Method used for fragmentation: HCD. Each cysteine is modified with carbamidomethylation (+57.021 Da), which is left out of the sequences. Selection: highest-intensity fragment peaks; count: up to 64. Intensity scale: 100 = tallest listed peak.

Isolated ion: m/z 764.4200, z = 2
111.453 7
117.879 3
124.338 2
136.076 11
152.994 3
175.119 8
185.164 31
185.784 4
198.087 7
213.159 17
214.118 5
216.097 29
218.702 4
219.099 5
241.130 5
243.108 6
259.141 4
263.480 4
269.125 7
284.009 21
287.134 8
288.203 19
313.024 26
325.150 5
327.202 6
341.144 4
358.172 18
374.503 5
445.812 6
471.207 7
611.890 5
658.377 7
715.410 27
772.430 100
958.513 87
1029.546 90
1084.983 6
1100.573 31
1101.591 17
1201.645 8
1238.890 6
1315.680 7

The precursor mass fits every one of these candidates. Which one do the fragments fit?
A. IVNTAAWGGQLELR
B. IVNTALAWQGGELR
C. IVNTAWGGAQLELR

(A)
Matched b and y ions by option: 12 for A, 8 for B and 9 for C.

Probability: 99%
Marked peaks: 772.430 y7, 1029.546 y9, 958.513 y8, 1100.573 y10, 185.164 a2, 216.097 internal-NT, 715.410 y6, 288.203 y2, 358.172 internal-NTAA, 213.159 b2, 287.134 internal-NTA, 1201.645 y11, 175.119 y1, 1315.680 y12, 269.125 internal-NTA-H2O, 198.087 internal-NT-H2O, 658.377 y5, 327.202 b3, 243.108 internal-GGQ, 214.118 internal-VN